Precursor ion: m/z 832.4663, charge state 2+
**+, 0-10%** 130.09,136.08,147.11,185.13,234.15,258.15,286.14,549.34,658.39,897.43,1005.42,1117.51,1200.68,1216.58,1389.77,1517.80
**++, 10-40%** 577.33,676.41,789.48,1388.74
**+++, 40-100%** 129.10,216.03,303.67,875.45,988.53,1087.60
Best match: KFTSIVLPNSTSIEK
Estimated confidence: 0.99
Runners-up: none
Modifications: none
Monoisotopic mass: 1662.9192 Da
Bonds covered: 7 of 14
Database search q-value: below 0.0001
Source protein: ATP-dependent zinc metalloprotease FtsH (ftsH, A0AAX1K1F0)
Residues: 97-111
Protein's organism: Streptococcus mutans
Measured neutral mass: 1662.918 Da
What each peak is: 147.11: y1, 875.45: y8, 988.53: y9, 1200.68: y11, 1388.74: y13, 577.33: b5, 676.41: b6, 789.48: b7, 1087.60: b10, 1517.80: b14, 129.10: y1-H2O, 130.09: y1-NH3, 258.15: y2-H2O, 658.39: b6-H2O

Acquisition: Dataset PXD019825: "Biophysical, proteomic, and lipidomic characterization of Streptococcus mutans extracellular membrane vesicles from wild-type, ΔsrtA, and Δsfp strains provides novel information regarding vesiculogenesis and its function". The sample was prepared from Streptococcus mutans serotype C. Proteolysis: trypsin. Spectrometer: Q Exactive HF.